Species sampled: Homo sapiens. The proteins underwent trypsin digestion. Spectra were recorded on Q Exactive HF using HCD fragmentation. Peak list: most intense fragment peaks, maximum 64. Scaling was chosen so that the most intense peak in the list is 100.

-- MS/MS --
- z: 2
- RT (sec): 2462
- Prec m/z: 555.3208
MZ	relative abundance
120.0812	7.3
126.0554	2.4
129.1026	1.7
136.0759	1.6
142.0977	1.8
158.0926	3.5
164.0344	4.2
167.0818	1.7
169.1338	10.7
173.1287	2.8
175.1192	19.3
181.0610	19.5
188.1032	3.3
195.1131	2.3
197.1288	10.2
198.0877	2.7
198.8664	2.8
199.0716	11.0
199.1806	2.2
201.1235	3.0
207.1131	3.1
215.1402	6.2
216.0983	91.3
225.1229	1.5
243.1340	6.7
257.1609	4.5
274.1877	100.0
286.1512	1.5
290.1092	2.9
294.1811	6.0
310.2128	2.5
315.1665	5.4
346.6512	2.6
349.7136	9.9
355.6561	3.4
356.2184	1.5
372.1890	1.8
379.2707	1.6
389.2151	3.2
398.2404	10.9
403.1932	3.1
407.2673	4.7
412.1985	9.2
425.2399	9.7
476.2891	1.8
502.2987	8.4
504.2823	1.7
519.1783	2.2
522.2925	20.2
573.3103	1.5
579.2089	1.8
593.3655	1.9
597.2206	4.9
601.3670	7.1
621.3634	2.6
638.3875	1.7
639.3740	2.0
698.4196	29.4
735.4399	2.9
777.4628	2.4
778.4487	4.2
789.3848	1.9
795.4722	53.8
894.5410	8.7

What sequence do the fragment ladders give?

The precursor, m/z 555.3208 with charge state 2+, has neutral mass 1108.627 Da.

y ions: C-terminus first, starting mass water plus a proton (19.018):
y1 175.1192: +156.1014 = R
y2 274.1877: +99.0685 = V
y3 389.2151: +115.0274 = D
y4 502.2987: +113.0836 = L/I
y5 601.3670: +99.0683 = V
y6 698.4196: +97.0526 = P
y7 795.4722: +97.0526 = P
y8 894.5410: +99.0688 = V
Remainder from the last y ion to MH+: 215.09 = a gap that fits N + T, or Q + S (order open)

In the b series, reading runs from the N-terminus and begins at a proton (1.007):
b2 216.0983: +215.0910 = a gap that fits N + T, or Q + S (order open)
b3 315.1665: +99.0682 = V

These steps get as far as [215.0910]VPPVLDVR, leaving the gaps open. L is written for L/I.

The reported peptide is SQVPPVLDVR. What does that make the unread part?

- SQ: calculated 215.091, observed 215.0910
Its calculated mass is 1108.624 Da, and the precursor gives 1108.627.

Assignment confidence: confident, 99%
Fragment annotation: y1+ 175.1192, y2+ 274.1877, y3+ 389.2151, y4+ 502.2987, y5+ 601.3670, y6+ 698.4196, y6++ 349.7136, y7+ 795.4722, y7++ 398.2404, y8+ 894.5410, b2+ 216.0983, b3+ 315.1665, y1-NH3+ 158.0926, y2-NH3+ 257.1609, y3-NH3+ 372.1890, y7-H2O+ 777.4628, y7-NH3+ 778.4487, b2-H2O+ 198.0877, b2-NH3+ 199.0716, a2+ 188.1032, int(VP-CO) 169.1338, int(PP) 195.1131, int(VP) 197.1288, int(VPP) 294.1811, int(PVL) 310.2128, int(PPVL) 407.2673, int(PVLD) 425.2399, int(PPVLD) 522.2925, int(PPVLDV) 621.3634